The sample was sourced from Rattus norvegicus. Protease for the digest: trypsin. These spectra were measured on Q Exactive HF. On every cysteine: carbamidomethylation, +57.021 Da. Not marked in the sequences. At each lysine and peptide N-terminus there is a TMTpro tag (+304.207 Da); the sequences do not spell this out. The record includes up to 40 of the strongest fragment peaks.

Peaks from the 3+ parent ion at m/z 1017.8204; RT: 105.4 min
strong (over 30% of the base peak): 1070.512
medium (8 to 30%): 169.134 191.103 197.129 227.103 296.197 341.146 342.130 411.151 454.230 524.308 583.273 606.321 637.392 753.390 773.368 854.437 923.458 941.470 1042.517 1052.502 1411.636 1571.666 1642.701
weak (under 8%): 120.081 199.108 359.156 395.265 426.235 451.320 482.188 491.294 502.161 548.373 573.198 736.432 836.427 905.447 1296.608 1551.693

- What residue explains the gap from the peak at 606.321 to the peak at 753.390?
  The spacing comes out at 147.069. That corresponds to phenylalanine (F), residue mass 147.068.

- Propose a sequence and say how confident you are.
  WDFTSEPEDCAPVVVELPENIETA
Estimated confidence: 0.99

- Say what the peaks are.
  b6 (1070.512), b6-H2O (1052.502), b11 (1642.701), b4 (854.437), internal-PEN (341.146), internal-PED (342.130), b2 (606.321), b5 (941.470), b3 (753.390), internal-LPEN (454.230), internal-PV (197.129), internal-EP (227.103), b5-H2O (923.458), internal-PVV (296.197), y2 (191.103), a6 (1042.517), internal-PV-CO (169.134), internal-PVVVE (524.308), internal-PVVVEL (637.392), internal-PENIE (583.273), y7 (773.368), b9 (1411.636), b10 (1571.666), internal-PEDCA (573.198), b1 (491.294), immonium F (120.081), b8 (1296.608), internal-PEDC (502.161), internal-EP-CO (199.108), b4-H2O (836.427), internal-PVVV (395.265)

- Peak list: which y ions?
  y2 and y7.

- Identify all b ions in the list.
  b1, b2, b3, b4, b5, b6, b8, b9, b10 and b11.

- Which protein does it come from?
  Protein AAR2 homolog (Aar2, A0A0G2K0P7), residues 397 to 420.